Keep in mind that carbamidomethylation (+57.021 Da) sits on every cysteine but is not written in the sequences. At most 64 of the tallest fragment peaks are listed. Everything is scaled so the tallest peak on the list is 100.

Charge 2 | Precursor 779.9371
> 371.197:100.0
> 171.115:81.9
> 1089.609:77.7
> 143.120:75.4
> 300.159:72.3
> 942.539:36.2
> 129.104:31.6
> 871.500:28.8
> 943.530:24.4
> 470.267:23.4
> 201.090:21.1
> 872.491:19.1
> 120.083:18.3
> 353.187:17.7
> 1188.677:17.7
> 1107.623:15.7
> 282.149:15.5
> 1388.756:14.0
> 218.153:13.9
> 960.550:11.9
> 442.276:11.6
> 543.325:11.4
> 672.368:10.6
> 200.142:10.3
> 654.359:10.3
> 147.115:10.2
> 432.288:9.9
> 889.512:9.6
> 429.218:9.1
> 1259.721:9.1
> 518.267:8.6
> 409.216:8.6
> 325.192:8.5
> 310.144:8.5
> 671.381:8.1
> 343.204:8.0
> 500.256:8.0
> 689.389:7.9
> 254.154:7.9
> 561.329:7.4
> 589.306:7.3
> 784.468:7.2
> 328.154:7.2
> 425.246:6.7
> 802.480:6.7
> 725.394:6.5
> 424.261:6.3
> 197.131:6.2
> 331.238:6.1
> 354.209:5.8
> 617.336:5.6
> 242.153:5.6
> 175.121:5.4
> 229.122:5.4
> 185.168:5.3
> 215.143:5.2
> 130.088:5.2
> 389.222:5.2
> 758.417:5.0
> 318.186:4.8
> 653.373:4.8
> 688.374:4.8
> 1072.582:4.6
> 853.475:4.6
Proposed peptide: AVEAVFAS(-h2o)IQETLAK
Certainty: 0.80
Other candidates: AVEAVFASIQE(-h2o)TLAK (0.05)
Positional isomers that this scan does not fully resolve.
Observed mass: 1557.860 Da
Peaks accounted for for the leading candidate: imm(F) = 120.083, y(1)-H2O = 129.104, y(1)-NH3 = 130.088, a(2) = 143.120, y(1) = 147.115, b(2) = 171.115, TL-H2O internal = 197.131, y(2)-H2O = 200.142, EA internal = 201.090, TL internal = 215.143, y(2) = 218.153, VE internal = 229.122, IQ internal = 242.153, AS(-h2o)I internal = 254.154, b(3)-H2O = 282.149, b(3) = 300.159, AVF internal = 318.186, y(3) = 331.238, a(4) = 343.204, b(4)-H2O = 353.187, b(4) = 371.197, AVFA internal = 389.222, y(4) = 432.288, b(5) = 470.267, y(5)-H2O = 543.325, y(5) = 561.329, b(6) = 617.336, y(6)-H2O = 671.381, y(6)-NH3 = 672.368, b(7) = 688.374, y(6) = 689.389, y(7)-H2O = 784.468, y(7) = 802.480, y(8) = 871.500, y(9) = 942.539, y(10)-NH3 = 1072.582, y(10) = 1089.609, y(11) = 1188.677, y(12) = 1259.721, y(13) = 1388.756

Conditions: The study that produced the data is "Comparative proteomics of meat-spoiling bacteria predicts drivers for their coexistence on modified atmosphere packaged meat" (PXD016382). Conditions of this sample: material: bacterial cells; medium: meat simulation medium; time: exponential growth phase. Proteins were digested with trypsin. The peptide ions were fragmented by HCD; the mass spectrometer was Q Exactive HF-X.